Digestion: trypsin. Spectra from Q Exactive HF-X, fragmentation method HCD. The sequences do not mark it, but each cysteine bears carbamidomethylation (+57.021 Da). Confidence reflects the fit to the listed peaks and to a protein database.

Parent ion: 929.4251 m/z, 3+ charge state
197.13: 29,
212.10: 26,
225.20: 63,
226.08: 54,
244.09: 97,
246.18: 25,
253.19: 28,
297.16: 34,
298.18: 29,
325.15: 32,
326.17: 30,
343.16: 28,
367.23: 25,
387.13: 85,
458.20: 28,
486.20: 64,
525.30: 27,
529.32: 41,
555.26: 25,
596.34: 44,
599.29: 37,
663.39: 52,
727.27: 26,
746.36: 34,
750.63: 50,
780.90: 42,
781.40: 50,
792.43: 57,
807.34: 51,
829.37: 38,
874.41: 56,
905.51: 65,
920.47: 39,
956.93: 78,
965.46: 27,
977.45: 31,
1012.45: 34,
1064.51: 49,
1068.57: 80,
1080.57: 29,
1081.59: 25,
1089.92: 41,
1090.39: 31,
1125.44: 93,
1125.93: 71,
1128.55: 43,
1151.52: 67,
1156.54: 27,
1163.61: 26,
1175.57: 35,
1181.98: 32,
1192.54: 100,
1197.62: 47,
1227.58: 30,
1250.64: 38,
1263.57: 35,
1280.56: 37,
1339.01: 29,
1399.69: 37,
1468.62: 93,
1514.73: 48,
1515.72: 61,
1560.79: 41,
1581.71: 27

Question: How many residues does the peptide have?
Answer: The peptide is 24 residues long.

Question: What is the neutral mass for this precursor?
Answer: With 1.00728 as the proton mass, (m/z − 1.00728) × 3 = 2785.253 Da.

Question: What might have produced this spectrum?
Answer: {"CPEVLFQPSFIGMESSGIHDCTFK": "99%"}

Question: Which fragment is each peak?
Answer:
- 387.13: b3
- 486.20: b4
- 555.26: y4
- 599.29: b5
- 746.36: b6
- 807.34: y6
- 874.41: b7
- 956.93: y17^2+
- 977.45: y8
- 1012.45: y18-NH3^2+
- 1151.52: y10
- 1280.56: y11
- 1468.62: y13
- 1581.71: y14

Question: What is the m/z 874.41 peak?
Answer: That's b7 at m/z 874.41, in other words the first 7 residues (CPEVLFQ), charge 1+.

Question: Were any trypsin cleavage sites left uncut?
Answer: There are none.

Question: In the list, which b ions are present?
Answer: b3, b4, b5, b6 and b7.